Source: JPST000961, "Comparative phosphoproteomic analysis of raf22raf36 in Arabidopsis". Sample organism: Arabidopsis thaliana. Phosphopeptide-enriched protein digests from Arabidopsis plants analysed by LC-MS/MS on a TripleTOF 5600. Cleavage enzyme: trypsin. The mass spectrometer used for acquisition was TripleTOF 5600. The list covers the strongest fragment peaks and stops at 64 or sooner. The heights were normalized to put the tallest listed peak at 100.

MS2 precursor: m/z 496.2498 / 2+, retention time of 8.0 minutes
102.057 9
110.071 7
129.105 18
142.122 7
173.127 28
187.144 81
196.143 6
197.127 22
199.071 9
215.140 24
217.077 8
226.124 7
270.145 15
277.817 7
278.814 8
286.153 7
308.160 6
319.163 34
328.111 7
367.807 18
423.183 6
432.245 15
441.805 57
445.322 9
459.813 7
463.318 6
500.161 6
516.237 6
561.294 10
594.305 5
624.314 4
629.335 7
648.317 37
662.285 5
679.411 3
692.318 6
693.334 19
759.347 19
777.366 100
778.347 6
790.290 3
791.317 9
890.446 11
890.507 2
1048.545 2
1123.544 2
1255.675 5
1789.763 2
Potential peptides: {"TLESELGDK": 0.99}
Molecular formula: C41H70N10O18
Share of listed intensity explained: 51%
Precursor neutral mass: 990.485 Da
Fragment ions: 319.163 [y3], 432.245 [y4], 561.294 [y5], 648.317 [y6], 777.366 [y7], 890.446 [y8], 215.140 [b2], 759.347 [y7-H2O], 197.127 [b2-H2O], 187.144 [a2]